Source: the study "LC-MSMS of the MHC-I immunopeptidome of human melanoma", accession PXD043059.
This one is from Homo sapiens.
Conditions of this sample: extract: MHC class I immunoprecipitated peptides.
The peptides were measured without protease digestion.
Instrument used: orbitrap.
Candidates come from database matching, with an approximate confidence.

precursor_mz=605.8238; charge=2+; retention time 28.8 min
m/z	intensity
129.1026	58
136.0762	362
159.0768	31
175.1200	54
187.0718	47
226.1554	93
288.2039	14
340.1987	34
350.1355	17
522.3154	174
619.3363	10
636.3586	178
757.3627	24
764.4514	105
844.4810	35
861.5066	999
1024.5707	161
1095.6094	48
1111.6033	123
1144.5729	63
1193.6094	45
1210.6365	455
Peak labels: 175.1200 (y1); 288.2039 (y2); 522.3154 (y4); 636.3586 (y5); 764.4514 (y6); 861.5066 (y7); 1024.5707 (y8); 1095.6094 (y9); 187.0718 (b2); 350.1355 (b3); 619.3363 (y5-NH3); 844.4810 (y7-NH3); 159.0768 (a2); 1210.6365 (p); 226.1554 (int. PK); 340.1987 (int. PKN); 136.0762 (imm. Y)
Call: DAYPKNPHLR
Reliability: 99%
Modified residues: none; Molecular formula: C54H83N17O15; Theoretical neutral mass: 1209.6255 Da; Mass error: +6.3 ppm; Matched intensity: 90%; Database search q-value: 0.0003; Organism: Homo sapiens